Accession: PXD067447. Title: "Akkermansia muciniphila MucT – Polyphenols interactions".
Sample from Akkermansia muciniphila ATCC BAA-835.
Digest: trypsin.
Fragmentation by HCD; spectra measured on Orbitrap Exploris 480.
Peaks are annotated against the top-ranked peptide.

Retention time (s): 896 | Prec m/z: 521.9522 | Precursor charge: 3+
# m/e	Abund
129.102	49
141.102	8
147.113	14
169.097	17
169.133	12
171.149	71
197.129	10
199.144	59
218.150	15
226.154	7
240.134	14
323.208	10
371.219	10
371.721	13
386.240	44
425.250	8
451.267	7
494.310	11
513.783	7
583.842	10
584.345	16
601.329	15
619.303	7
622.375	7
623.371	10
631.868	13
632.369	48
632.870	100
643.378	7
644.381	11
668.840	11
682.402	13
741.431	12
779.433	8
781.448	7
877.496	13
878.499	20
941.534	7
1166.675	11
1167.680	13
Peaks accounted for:
129.10: y1-H2O
147.11: y1
218.15: y2
619.30: y11²⁺
668.84: y12²⁺
Matches:
1. VKVNFGKTEEDVAK 90%
PTMs: none | Molecular formula: C69H114N18O23 | Calculated monoisotopic mass: 1562.8304 Da | Precursor error: +2.8 ppm | Bond coverage: 4 of 13 | Observed mass: 1562.835 Da